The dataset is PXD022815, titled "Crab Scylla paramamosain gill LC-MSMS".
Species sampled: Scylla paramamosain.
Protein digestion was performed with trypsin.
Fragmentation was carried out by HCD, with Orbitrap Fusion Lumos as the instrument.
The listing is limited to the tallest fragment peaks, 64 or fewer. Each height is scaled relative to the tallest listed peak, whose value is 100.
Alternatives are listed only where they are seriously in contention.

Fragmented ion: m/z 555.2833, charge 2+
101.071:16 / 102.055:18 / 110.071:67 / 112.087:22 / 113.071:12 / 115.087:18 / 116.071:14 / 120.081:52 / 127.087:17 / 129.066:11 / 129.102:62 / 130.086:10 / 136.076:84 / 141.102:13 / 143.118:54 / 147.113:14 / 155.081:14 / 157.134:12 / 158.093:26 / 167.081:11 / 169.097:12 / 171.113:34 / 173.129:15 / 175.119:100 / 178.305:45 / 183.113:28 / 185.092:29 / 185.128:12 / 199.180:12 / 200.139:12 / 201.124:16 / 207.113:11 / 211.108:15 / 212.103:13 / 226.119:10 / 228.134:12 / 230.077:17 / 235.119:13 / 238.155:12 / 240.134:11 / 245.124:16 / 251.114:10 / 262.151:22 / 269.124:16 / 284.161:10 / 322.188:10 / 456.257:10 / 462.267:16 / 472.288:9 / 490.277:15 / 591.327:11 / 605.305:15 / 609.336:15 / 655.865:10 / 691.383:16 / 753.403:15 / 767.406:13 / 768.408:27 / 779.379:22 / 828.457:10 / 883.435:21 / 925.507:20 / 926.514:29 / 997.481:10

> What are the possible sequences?
LNDGTFTVSR 0.99

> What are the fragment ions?
y1 (175.119), imm(F) (120.081), y1-NH3 (158.093), imm(R-NH3) (112.087), y2 (262.151), y2-NH3 (245.124), y4 (462.267), y5 (609.336), b2-NH3 (211.108), y7 (767.406), a2 (200.139), b2 (228.134), y5-H2O (591.327)

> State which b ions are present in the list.
b2.